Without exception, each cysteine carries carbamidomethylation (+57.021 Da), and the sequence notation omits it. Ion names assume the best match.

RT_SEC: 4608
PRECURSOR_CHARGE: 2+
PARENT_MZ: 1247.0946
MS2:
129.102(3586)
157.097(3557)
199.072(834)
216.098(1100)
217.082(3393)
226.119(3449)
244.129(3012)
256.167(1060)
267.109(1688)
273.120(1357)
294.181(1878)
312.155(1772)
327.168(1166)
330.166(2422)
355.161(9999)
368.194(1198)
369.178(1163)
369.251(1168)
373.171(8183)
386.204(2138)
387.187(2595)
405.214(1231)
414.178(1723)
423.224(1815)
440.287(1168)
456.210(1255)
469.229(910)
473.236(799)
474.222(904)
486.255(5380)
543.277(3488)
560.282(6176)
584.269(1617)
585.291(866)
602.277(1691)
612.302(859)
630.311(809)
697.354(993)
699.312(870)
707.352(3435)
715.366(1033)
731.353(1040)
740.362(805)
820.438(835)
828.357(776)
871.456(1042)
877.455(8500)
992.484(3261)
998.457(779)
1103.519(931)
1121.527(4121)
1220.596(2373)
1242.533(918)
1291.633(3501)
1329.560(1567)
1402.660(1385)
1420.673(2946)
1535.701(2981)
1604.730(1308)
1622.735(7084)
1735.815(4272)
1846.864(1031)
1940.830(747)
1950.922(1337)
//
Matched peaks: y2 +FK = 294.181, y3 +E = 423.224, y4 +H = 560.282, y5 +F = 707.352, y6 +L = 820.438, y7 +G = 877.455, y8 +D = 992.484, y9 +E = 1121.527, y10 +V = 1220.596, y11 +A = 1291.633, y12 +E = 1420.673, y13 +D = 1535.701, y14 +S = 1622.735, y15 +L = 1735.815, y17 +SQ = 1950.922, b1 +(carb)-I = 157.097, b2 +S = 244.129, b3 +E = 373.171, b4 +L = 486.255, b5 +G = 543.277, b6 +S = 630.311, b8 +QL = 871.456, y3-H2O = 405.214, y9-H2O = 1103.519, y12-H2O = 1402.660, y14-H2O = 1604.730, y16-NH3 = 1846.864, b2-H2O = 226.119, b3-H2O = 355.161, b6-H2O = 612.302, b7-H2O = 740.362, a1 = 129.102, int. SE-H2O = 199.072, int. SQ = 216.098, int. SE = 217.082, int. HE = 267.109, int. GSQ = 273.120, int. SEL-H2O = 312.155, int. SEL = 330.166, int. LGSQ = 386.204, int. SELG = 387.187, int. FHE = 414.178
Potential peptides:
  (carb)-ISELGSQLSDEAVEDGLFHEFK - 0.99
Calculated monoisotopic mass: 2492.1707 Da
Share of listed intensity explained: 84%
Protein: RNA-binding protein 15 (RBM15, Q96T37)

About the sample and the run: The sample was prepared from Homo sapiens. Experimental condition: clinical group: histologically normal; time: adult; material: CD4+ T cells; extract: basic reversed-phase peptide fractionation; method: basic reversed-phase fractionation, LTQ Orbitrap Elite; fraction: 04. Enzyme used for proteolysis: trypsin. Precursor fragmentation: HCD.